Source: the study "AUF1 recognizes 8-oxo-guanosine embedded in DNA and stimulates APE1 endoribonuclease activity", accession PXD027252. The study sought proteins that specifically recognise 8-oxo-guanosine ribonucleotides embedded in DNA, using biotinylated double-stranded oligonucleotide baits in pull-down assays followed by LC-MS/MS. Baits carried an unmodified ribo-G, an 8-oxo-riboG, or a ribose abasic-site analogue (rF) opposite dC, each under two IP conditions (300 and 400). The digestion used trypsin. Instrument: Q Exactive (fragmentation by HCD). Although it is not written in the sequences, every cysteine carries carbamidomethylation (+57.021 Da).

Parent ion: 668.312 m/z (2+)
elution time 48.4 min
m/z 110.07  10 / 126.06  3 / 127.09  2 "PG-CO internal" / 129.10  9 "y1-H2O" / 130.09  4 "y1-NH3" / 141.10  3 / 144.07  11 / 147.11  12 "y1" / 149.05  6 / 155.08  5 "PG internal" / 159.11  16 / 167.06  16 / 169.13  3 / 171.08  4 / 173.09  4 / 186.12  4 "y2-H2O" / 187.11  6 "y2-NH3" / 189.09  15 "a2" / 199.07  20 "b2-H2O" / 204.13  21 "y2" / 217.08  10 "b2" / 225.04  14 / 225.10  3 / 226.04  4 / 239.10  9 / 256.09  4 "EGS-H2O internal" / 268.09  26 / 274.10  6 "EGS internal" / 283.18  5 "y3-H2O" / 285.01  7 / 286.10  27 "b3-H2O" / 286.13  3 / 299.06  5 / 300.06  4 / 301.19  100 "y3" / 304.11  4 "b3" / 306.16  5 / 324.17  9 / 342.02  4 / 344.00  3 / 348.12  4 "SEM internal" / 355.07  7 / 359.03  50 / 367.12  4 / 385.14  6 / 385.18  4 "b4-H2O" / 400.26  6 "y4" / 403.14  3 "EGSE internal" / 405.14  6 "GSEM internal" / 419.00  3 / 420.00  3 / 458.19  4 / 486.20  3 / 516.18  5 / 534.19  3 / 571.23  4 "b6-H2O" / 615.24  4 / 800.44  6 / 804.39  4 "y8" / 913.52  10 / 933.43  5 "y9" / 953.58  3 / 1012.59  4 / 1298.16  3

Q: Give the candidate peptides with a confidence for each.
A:
1) DTSVEGSEMVPGK	0.99

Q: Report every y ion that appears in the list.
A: y1, y2, y3, y4, y8 and y9.